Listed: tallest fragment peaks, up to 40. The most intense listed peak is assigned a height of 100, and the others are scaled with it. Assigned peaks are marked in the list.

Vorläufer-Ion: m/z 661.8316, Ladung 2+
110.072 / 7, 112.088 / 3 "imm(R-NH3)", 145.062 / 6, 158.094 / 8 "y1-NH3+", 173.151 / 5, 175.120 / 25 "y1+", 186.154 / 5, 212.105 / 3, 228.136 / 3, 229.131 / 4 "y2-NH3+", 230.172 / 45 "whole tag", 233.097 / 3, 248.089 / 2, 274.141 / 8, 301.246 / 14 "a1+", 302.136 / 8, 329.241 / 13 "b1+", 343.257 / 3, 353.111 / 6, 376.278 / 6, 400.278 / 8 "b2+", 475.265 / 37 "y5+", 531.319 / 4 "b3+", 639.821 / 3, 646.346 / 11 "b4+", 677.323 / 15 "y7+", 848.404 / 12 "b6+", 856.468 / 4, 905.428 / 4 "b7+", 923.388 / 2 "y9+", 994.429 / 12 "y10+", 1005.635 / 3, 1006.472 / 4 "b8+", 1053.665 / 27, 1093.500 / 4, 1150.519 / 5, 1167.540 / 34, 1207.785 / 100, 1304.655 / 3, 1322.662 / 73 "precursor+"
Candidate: [TMT6plex]-VAMDSDGTAAR (near certain)
Calculated monoisotopic mass: 1321.6499 Da
Precursor error: -0.9 ppm
Matched intensity: 55%
Cleavages seen: 8 of 10
Protein: Peroxiredoxin (bcp, Q0KEW4)
Position in protein: 123-133
Order not fixed by the main ion series: S5-D6

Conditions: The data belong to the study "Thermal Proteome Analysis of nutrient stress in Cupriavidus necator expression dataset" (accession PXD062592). Organism(s): Cupriavidus necator H16. Sample details: strain: H16; material: cells. For digestion, trypsin was used. Data acquired on Q Exactive. Charge deconvolution was applied to those fragments whose charge was readable.